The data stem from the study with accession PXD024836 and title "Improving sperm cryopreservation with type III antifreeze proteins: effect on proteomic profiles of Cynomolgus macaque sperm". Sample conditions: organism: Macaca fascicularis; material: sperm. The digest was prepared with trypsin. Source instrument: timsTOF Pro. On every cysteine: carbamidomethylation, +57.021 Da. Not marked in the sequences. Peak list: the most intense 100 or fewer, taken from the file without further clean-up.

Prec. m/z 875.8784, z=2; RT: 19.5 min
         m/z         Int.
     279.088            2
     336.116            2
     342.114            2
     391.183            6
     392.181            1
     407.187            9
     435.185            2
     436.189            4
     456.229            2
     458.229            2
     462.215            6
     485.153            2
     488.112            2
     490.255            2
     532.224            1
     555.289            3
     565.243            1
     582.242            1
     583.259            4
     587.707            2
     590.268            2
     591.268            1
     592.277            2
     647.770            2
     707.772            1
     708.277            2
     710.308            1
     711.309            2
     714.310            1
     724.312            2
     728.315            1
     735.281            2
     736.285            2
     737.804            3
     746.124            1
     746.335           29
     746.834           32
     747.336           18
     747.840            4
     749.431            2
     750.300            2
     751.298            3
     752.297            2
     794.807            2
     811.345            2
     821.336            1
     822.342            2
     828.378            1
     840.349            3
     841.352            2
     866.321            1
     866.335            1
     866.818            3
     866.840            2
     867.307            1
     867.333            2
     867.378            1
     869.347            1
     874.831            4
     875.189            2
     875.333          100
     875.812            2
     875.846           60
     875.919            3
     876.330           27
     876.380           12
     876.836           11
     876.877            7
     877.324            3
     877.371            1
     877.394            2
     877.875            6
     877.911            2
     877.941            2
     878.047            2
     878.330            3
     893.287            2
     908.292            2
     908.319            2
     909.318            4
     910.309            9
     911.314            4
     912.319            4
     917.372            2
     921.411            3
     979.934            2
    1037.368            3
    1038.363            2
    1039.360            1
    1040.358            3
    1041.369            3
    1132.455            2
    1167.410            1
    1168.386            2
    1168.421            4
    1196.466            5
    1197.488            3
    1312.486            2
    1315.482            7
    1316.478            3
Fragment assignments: 746.834 is y13++ isotope, 746.335 is y13++, 747.336 is y13++ 2nd isotope, 1196.466 is y10, 747.840 is y13++ 3rd isotope, 555.289 is b5, 921.411 is y8, 456.229 is b4, 917.372 is b8, 490.255 is y4, 1132.455 is b10, 867.378 is prec-NH3++
Peptide: CVPVVCDSSQESEVR
Chance of being right: 99%
Mods: only the fixed ones
Formula: C69H115N21O28S2
Theoretical neutral mass: 1749.7662 Da
Mass error: -13.7 ppm
Intensity explained: 20%